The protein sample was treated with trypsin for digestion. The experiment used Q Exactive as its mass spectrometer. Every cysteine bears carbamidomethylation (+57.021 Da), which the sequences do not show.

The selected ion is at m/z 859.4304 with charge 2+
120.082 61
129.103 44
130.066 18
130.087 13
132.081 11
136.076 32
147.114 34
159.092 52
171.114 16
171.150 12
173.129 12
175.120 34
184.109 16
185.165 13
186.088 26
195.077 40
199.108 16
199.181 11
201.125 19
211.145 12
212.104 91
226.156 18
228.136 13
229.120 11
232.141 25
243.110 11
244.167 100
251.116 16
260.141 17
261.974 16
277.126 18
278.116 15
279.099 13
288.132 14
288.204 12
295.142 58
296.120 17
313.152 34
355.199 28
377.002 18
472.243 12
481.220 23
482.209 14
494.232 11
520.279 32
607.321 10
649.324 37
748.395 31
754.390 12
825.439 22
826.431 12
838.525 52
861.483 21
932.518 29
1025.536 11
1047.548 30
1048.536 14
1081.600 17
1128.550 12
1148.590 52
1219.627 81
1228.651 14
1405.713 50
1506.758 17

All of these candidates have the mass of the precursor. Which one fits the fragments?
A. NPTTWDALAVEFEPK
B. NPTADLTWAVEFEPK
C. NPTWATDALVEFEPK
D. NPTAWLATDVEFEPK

The peptide is NPTWATDALVEFEPK (C). In terms of matched b and y ions, the counts are 10 for A, 10 for B, 14 for C and 11 for D.

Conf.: 0.99
Peak identities: 244.17 is y2; 212.10 is b2; 1219.63 is y11; 120.08 is immonium F; 295.14 is b3-H2O; 159.09 is immonium W; 1148.59 is y10; 1405.71 is y12; 129.10 is y1-H2O; 195.08 is b2-NH3; 649.32 is y5; 147.11 is y1; 313.15 is b3; 520.28 is y4; 748.40 is y6; 1047.55 is y9; 932.52 is y8; 355.20 is y3-H2O; 481.22 is b4-H2O; 861.48 is y7; 201.13 is int(VE-CO); 226.16 is y2-H2O; 1506.76 is y13; 199.11 is int(PT); 171.11 is int(PT-CO); 184.11 is a2; 482.21 is b4-NH3; 130.09 is y1-NH3; 229.12 is int(VE)